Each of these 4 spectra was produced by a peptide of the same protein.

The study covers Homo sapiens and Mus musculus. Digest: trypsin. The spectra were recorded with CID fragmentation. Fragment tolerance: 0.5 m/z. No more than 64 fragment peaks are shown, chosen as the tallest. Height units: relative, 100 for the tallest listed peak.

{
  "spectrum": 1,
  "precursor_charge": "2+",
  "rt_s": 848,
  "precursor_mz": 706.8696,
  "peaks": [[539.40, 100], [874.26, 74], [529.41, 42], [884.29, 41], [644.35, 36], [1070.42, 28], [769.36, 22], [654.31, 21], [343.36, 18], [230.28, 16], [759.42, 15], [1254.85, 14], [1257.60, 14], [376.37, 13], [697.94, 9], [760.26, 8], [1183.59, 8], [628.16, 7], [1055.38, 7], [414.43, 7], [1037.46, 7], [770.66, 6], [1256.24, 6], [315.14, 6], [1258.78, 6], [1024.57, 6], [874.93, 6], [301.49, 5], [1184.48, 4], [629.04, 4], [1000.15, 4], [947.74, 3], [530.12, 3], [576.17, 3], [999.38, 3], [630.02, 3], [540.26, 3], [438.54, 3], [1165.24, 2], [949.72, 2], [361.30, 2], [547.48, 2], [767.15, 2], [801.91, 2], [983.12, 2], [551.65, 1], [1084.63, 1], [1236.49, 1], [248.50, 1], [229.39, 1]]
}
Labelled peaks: {"y(1) +K(+229.16)": 376.37, "y(2) +Y": 539.40, "y(3) +D": 654.31, "y(4) +D": 769.36, "y(5) +D": 884.29, "y(6) +D": 999.38, "y(7) +A": 1070.42, "b(1) +(+229.16)-L": 343.36, "b(2) +A": 414.43, "b(3) +D": 529.41, "b(4) +D": 644.35, "b(5) +D": 759.42, "b(6) +D": 874.26, "b(7) +Y": 1037.46, "a(1)": 315.14, "precursor-H2O^2+": 697.94, "y(2) isotope": 540.26, "b(5) isotope": 760.26}
Interpretation: (+229.16)-LADDDDYK(+229.16), probability 0.99

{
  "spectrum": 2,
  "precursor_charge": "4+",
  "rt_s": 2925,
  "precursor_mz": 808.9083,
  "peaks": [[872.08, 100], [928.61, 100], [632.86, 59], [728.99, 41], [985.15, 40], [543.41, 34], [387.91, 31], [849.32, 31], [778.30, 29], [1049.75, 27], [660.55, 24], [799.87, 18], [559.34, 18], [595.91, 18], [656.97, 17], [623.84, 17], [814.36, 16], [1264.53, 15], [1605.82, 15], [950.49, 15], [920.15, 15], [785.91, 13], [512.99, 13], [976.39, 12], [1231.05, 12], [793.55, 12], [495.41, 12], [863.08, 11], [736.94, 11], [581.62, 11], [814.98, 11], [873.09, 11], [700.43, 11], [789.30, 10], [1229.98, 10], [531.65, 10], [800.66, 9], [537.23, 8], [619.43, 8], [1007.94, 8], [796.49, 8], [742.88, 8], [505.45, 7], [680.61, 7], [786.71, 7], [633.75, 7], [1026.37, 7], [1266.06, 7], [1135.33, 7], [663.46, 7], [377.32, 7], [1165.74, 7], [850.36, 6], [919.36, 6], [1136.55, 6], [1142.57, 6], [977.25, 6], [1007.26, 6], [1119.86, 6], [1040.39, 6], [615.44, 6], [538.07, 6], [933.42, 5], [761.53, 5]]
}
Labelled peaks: {"y(4)^2+": 387.91, "y(8)^2+": 595.91, "y(9)^2+ +E": 660.55, "y(10)^2+ +H": 728.99, "y(11)^2+ +N": 785.91, "y(12)^2+ +G": 814.36, "y(12)^3+": 543.41, "y(13)^2+ +D": 872.08, "y(13)^3+": 581.62, "y(14)^2+ +L": 928.61, "y(14)^3+": 619.43, "y(15)^2+ +L": 985.15, "y(15)^3+": 656.97, "y(16)^2+ +E": 1049.75, "y(17)^3+ +Q": 742.88, "b(1) +(+229.16)-F": 377.32, "b(4) +QSA": 663.46, "b(5) +D": 778.30, "b(6) +A": 849.32, "b(7) +T": 950.49, "b(8) +G": 1007.26, "b(9) +Q": 1135.33, "b(10) +E": 1264.53, "b(10)^2+": 632.86, "b(13) +LLD": 1605.82, "b(20)^2+": 1165.74, "b(21)^2+ +E": 1229.98, "y(13)-H2O^2+": 863.08, "y(14)-H2O^2+": 919.36, "y(16)-H2O^2+": 1040.39, "b(7)-NH3": 933.42, "b(12)-H2O^2+ or y(17)-H2O^3+": 736.94, "b(6) isotope": 850.36}
Interpretation: (+229.16)-FQSADATGQELLDGNHEASEEIREK(+229.16), probability 0.99

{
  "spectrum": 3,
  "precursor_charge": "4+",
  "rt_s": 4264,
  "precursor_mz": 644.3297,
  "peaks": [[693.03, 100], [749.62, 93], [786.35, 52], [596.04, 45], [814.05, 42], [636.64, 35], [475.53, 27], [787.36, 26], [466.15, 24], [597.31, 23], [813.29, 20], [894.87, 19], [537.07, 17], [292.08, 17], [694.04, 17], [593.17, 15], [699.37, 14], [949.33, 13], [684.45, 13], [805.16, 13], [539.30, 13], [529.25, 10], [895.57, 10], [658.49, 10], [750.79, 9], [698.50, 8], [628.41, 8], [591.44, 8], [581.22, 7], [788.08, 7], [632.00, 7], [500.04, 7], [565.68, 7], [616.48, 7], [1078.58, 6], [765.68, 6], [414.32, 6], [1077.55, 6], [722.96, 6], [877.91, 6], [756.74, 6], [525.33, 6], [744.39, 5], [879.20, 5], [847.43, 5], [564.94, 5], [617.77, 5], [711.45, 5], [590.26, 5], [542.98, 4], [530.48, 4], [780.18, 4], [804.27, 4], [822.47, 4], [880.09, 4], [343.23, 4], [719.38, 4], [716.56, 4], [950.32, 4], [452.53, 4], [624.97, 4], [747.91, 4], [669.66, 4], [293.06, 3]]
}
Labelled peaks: {"y(4)": 590.26, "y(5) +E": 719.38, "y(10)^2+": 593.17, "y(11)^2+ +S": 636.64, "y(12)^2+ +L": 693.03, "y(13)^2+ +L": 749.62, "y(14)^2+ +Q": 813.29, "y(15)^2+ +Y": 894.87, "y(15)^3+": 597.31, "b(1) +(+229.16)-L": 343.23, "b(2) +A": 414.32, "b(3) +D": 529.25, "b(4) +E": 658.49, "b(5) +Q": 786.35, "b(6) +Y": 949.33, "b(7) +Q": 1077.55, "b(7)^2+": 539.30, "b(8)^2+ +L": 596.04, "b(5) isotope": 787.36, "b(6) isotope": 950.32}
Interpretation: (+229.16)-LADEQYQLLSSAHAVEMFHR, probability 0.99

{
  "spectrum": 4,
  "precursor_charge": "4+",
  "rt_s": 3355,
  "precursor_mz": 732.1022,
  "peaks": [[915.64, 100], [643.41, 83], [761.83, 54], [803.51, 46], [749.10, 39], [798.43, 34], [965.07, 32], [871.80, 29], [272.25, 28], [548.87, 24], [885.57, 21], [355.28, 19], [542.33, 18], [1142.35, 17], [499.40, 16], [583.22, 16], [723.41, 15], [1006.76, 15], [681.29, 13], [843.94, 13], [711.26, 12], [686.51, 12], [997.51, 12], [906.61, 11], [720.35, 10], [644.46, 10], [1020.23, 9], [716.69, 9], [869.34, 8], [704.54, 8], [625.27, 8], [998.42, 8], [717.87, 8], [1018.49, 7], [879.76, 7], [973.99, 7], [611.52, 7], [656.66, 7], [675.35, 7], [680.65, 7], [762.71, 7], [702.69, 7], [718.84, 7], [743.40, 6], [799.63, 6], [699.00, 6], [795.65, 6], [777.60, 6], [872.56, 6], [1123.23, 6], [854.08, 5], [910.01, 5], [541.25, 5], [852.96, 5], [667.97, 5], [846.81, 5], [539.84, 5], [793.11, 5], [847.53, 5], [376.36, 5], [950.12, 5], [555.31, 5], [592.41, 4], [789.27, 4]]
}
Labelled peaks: {"y(2) +PR": 272.25, "y(5) +YMD": 681.29, "y(10)^2+": 667.97, "y(12)^2+ +C(+57.02)T": 798.43, "y(13)^2+ +F": 871.80, "y(14)^2+ +S": 915.64, "y(15)^2+ +V": 965.07, "y(16)^3+ +Q": 686.51, "y(18)^2+ +PE": 1142.35, "y(18)^3+": 761.83, "b(3) +(+229.16)-QAL": 542.33, "b(4) +T": 643.41, "b(6) +PE": 869.34, "b(7) +Q": 997.51, "b(7)^2+": 499.40, "b(8)^2+ +V": 548.87, "b(13)^2+": 852.96, "b(17)^2+": 1123.23, "y(14)-H2O^2+": 906.61, "b(5)-NH3": 723.41, "b(13)-H2O^2+": 843.94, "b(4) isotope": 644.46, "b(7) isotope": 998.42}
Interpretation: (+229.16)-QALTPEQVSFC(+57.02)TIHM(+15.99)QQYMDPR, probability 0.95

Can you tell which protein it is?
Spectrin alpha chain, erythrocytic 1 (Spta1, P08032, Mus musculus).